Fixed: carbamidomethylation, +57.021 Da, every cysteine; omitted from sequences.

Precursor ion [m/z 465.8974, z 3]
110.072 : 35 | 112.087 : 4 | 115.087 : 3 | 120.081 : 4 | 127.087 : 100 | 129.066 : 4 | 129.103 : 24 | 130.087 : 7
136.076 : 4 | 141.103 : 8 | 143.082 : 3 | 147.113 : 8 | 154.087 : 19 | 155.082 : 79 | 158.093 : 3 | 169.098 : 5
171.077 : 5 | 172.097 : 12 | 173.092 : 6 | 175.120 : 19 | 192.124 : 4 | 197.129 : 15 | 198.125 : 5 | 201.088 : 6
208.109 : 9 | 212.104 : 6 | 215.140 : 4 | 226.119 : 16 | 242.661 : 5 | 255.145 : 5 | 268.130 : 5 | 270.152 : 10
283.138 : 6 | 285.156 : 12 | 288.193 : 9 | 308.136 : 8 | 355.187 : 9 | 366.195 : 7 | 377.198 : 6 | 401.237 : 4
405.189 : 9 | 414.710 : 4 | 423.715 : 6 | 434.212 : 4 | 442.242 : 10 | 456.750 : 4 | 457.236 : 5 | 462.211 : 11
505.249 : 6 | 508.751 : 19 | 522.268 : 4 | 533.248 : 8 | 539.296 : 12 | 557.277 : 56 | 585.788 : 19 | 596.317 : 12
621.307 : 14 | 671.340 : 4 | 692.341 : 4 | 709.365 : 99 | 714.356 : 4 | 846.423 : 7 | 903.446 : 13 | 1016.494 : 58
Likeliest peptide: GPAGPP[+15.9949]GHP[+15.9949]GPP[+15.9949]GPR
Chance of being right: 75%
Could also be: other - 25%
Neutral mass: 1394.670 Da
Peaks accounted for:
110.072 : 35 "imm H" | 112.087 : 4 "imm R-NH3" | 115.087 : 3 "?" | 120.081 : 4 "?" | 127.087 : 100 "a2+" | 129.066 : 4 "internal AG" | 129.103 : 24 "?" | 130.087 : 7 "?"
136.076 : 4 "?" | 141.103 : 8 "internal PA-CO" | 143.082 : 3 "internal P[+15.9949]G-CO" | 147.113 : 8 "?" | 154.087 : 19 "?" | 155.082 : 79 "b2+" | 158.093 : 3 "y1-NH3+" | 169.098 : 5 "internal PA"
171.077 : 5 "internal P[+15.9949]G" | 172.097 : 12 "?" | 173.092 : 6 "?" | 175.120 : 19 "y1+" | 192.124 : 4 "?" | 197.129 : 15 "?" | 198.125 : 5 "a3+" | 201.088 : 6 "?"
208.109 : 9 "b3-H2O+" | 212.104 : 6 "?" | 215.140 : 4 "?" | 226.119 : 16 "b3+" | 242.661 : 5 "?" | 255.145 : 5 "y2-NH3+" | 268.130 : 5 "internal GPP[+15.9949]" | 270.152 : 10 "y5++"
283.138 : 6 "b4+" | 285.156 : 12 "?" | 288.193 : 9 "?" | 308.136 : 8 "internal P[+15.9949]GH" | 355.187 : 9 "y7++" | 366.195 : 7 "?" | 377.198 : 6 "?" | 401.237 : 4 "?"
405.189 : 9 "internal PP[+15.9949]GH" | 414.710 : 4 "?" | 423.715 : 6 "y8++" | 434.212 : 4 "?" | 442.242 : 10 "y4+" | 456.750 : 4 "?" | 457.236 : 5 "?" | 462.211 : 11 "?"
505.249 : 6 "?" | 508.751 : 19 "y10++" | 522.268 : 4 "y5-NH3+" | 533.248 : 8 "?" | 539.296 : 12 "y5+" | 557.277 : 56 "y11++" | 585.788 : 19 "y12++" | 596.317 : 12 "y6+"
621.307 : 14 "y13++" | 671.340 : 4 "?" | 692.341 : 4 "y7-NH3+" | 709.365 : 99 "y7+" | 714.356 : 4 "?" | 846.423 : 7 "y8+" | 903.446 : 13 "y9+" | 1016.494 : 58 "y10+"

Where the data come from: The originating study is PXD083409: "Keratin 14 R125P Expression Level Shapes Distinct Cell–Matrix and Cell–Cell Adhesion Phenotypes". Species sampled: Homo sapiens. Sample conditions: material: integrin adhesion complexes from keratinocytes; time: 72 h culture; extract: DTBP-crosslinked integrin adhesion complex isolation, in-gel trypsin digestion. Protease used: trypsin. The measurements were made on Q Exactive HF.